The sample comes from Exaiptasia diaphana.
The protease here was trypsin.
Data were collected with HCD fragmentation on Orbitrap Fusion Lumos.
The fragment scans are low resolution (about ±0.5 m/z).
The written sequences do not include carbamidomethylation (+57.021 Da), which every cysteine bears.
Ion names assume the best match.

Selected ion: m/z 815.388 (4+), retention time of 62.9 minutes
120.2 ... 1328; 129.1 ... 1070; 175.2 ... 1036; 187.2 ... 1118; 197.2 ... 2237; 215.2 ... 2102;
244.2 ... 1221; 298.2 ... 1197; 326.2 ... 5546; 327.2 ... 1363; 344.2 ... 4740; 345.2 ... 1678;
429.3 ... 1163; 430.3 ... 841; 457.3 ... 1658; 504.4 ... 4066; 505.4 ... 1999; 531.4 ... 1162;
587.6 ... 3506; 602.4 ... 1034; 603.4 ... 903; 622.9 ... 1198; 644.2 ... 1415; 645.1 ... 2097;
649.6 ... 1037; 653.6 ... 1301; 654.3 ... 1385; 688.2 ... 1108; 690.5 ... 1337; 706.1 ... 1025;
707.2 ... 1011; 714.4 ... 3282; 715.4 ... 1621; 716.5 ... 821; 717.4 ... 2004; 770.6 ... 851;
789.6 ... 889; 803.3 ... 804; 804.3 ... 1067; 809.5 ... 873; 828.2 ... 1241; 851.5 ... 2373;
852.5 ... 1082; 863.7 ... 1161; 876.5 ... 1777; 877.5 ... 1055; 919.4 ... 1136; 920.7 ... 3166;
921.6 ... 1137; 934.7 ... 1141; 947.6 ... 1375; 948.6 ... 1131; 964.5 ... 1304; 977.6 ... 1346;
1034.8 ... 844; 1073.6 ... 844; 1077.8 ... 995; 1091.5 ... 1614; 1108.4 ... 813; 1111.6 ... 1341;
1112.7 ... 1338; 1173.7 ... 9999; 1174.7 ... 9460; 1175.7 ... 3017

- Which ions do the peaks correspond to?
  y1+ 175.2, y6+ 714.4, y7+ 851.5, y8+ 964.5, y9+ 1111.6, y11++ 649.6, y12++ 706.1, y13++ 770.6, y14++ 828.2, y15++ 863.7, y16++ 920.7, b4+ 531.4, b5+ 602.4, b6+ 717.4, b7+ 804.3, b8+ 919.4, b10+ 1091.5, b15++ 803.3, b10-H2O+ 1073.6, a1+ 129.1, immonium F 120.2, y6+ 13C 715.4, y7+ 13C 852.5

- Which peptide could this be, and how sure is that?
  RFQVADSDGDNTLNADELSVFLHPEESPR
Conf.: 99%

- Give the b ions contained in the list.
  b4, b5, b6, b7, b8, b10 and b15.

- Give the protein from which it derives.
  Reticulocalbin-3 (A0A913XEB8), residues 162 to 190.